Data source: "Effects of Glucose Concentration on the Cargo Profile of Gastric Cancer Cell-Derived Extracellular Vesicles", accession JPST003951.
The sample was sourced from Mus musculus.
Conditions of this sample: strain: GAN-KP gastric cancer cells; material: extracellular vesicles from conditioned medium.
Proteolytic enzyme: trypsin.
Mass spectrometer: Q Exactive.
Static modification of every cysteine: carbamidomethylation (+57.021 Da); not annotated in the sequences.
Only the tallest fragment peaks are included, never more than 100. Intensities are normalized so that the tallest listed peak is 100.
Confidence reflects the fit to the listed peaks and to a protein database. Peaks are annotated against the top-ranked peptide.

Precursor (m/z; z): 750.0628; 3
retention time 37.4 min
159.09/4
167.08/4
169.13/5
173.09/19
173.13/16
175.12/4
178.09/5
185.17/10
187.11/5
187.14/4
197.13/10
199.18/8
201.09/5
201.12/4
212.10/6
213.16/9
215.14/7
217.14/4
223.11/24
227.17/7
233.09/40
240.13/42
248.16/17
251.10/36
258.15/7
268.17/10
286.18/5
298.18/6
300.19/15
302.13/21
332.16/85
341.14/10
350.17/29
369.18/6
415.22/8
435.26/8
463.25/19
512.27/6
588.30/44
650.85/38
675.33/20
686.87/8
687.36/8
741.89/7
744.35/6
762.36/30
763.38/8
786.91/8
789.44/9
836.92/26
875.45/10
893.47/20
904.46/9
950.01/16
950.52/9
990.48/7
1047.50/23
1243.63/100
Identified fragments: y2 = 248.16; y5 = 588.30; y6 = 675.33; y7 = 762.36; y8 = 875.45; y9 = 990.48; y10 = 1047.50; y12 = 1243.63; y16++ = 836.92; y17++ = 893.47; y18++ = 950.01; b2 = 251.10; b3 = 350.17; b4 = 463.25; b13++ = 687.36; y7-H2O = 744.35; y14-H2O++ = 741.89; b2-H2O = 233.09; b3-H2O = 332.16; a2 = 223.11; a4 = 435.26; internal PV-CO = 169.13; internal TA = 173.09; internal LS-CO = 173.13; internal VL-CO = 185.17; internal SV = 187.11; internal IT-CO = 187.14; internal PV = 197.13; internal LI-CO = 199.18; internal AE = 201.09; internal LS = 201.12; internal PN = 212.10; internal VL = 213.16; internal IT = 215.14; internal LI = 227.17; internal EK-H2O = 240.13; internal EK = 258.15; internal ITA-H2O = 268.17; internal ITA = 286.18; internal SVL = 300.19; internal TAE = 302.13; internal PNE = 341.14; internal PVGD = 369.18; internal ITAE = 415.22
Candidates:
#1 YSVLITAEKPVGDLSSPNETK (very strong)
Monoisotopic mass: 2247.1634 Da
Mass error: +1.4 ppm
Backbone bonds with an ion: 12 of 20
Organism: Mus musculus
Precursor neutral mass: 2247.167 Da
Order not fixed by the main ion series: Y1-S2, T6-K9, P10-V11, P17-E19, T20-K21